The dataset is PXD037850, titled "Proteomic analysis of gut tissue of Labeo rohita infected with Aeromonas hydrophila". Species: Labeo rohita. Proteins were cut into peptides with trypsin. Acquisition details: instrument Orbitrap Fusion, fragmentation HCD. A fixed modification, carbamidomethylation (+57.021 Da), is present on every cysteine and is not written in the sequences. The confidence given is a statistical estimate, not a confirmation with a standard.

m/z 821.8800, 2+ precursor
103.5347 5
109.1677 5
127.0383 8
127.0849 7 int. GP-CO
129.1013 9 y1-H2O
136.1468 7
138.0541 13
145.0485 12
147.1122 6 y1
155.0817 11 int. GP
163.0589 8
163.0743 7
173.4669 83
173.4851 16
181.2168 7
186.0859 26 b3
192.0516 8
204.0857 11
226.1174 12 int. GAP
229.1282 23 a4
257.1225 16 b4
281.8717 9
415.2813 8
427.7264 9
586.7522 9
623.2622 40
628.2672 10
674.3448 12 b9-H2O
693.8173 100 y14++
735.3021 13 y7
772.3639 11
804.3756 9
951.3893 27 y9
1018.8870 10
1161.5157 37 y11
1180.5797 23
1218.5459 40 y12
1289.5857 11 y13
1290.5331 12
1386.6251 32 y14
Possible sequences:
* AGGAPAGPISEGEGSEEK, fairly confident
Mods: none
Chemical formula: C67H107N19O29
Error: -1.7 ppm
Bonds covered: 8 of 17
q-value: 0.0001
From protein: Y-box-binding 2-A-like isoform X2 (ROHU_008716, A0A498M3Z6)
Precursor neutral mass: 1641.745 Da